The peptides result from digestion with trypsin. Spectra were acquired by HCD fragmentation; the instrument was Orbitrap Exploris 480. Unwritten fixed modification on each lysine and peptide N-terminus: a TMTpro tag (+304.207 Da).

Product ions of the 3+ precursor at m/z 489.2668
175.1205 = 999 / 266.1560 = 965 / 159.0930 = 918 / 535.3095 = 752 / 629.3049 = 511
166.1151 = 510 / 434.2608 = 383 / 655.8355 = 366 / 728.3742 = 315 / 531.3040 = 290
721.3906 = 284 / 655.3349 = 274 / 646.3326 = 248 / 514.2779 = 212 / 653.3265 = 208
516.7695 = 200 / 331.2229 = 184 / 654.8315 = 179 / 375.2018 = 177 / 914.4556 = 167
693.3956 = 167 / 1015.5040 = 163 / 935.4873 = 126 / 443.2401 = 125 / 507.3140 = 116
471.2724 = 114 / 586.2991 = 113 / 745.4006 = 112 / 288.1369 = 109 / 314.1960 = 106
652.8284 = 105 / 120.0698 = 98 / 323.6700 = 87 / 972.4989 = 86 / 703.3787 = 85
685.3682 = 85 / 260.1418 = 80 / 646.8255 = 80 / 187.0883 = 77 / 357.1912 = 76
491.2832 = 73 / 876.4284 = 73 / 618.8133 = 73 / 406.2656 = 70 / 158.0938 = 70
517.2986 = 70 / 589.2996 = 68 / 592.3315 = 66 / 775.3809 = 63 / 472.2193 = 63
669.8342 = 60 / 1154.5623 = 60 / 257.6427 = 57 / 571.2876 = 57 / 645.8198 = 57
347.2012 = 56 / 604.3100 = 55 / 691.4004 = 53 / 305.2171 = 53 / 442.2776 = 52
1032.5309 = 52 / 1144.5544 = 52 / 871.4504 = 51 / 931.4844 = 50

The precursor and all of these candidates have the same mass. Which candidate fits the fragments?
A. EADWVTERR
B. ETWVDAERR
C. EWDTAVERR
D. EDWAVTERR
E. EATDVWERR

Option B.

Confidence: near certain, 99%
Peak labels: 158.0938: y1-NH3 | 159.0930: Imm-W | 166.1151: y2(2+) | 175.1205: y1 | 257.6427: y4-NH3(2+) | 260.1418: int. TW-CO | 266.1560: y4(2+) | 288.1369: int. TW | 305.2171: intact tag | 314.1960: y2-NH3 | 323.6700: y5(2+) | 331.2229: y2 | 357.1912: int. AER | 406.2656: a1 | 434.2608: b1 | 443.2401: y3-NH3 | 472.2193: int. DAER | 507.3140: a2 | 514.2779: y4-NH3 | 516.7695: y8(2+) | 517.2986: b2-H2O | 531.3040: y4 | 535.3095: b2 | 629.3049: y5-NH3 | 646.3326: y5 | 693.3956: a3 | 703.3787: b3-H2O | 721.3906: b3 | 728.3742: y6-NH3 | 745.4006: y6 | 914.4556: y7-NH3 | 931.4844: y7 | 935.4873: b5 | 1015.5040: y8-NH3 | 1032.5309: y8